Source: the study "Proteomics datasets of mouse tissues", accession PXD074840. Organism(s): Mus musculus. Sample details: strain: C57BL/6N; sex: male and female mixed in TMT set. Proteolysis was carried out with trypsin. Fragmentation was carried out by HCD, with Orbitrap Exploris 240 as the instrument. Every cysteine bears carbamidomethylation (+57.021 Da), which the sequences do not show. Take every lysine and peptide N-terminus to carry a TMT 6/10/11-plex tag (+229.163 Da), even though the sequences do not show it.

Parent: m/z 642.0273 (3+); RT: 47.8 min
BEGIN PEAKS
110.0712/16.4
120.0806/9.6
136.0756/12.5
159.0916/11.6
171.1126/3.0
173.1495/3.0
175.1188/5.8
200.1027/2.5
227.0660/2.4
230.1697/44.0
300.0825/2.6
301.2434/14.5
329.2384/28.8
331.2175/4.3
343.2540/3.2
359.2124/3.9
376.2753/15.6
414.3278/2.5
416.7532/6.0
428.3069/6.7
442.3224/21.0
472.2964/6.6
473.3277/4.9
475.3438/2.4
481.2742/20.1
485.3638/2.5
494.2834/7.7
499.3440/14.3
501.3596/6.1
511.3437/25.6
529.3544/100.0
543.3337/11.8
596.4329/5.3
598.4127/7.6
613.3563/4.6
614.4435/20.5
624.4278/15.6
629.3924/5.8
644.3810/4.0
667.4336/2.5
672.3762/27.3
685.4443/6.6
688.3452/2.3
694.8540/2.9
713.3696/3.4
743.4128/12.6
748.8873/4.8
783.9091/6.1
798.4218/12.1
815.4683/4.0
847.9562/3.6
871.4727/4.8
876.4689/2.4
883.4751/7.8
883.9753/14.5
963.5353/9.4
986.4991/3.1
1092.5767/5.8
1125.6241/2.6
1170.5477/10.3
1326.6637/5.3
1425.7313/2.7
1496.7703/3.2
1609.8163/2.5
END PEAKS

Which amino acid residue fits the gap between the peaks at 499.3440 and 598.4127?
The interval measures 99.0687 and matches valine (V), residue mass 99.0684.

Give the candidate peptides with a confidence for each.
VVAVSYDEWNRK, 99%

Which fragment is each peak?
Imm-Y at 136.0756 | Imm-W at 159.0916 | whole tag at 230.1697 | a1 at 301.2434 | b1 at 329.2384 | y1 at 376.2753 | y4++ at 416.7532 | b2 at 428.3069 | y5++ at 481.2742 | b3 at 499.3440 | b4 at 598.4127 | y3-NH3 at 629.3924 | b5-H2O at 667.4336 | b5 at 685.4443 | y9++ at 713.3696 | y10++ at 748.8873 | y11++ at 798.4218 | y4-NH3 at 815.4683 | b7 at 963.5353 | b8 at 1092.5767 | y8 at 1326.6637 | y9 at 1425.7313 | y10 at 1496.7703

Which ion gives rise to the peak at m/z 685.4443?
The signal at m/z 685.4443 corresponds to b5, namely the first 5 residues (VVAVS), charge 1+.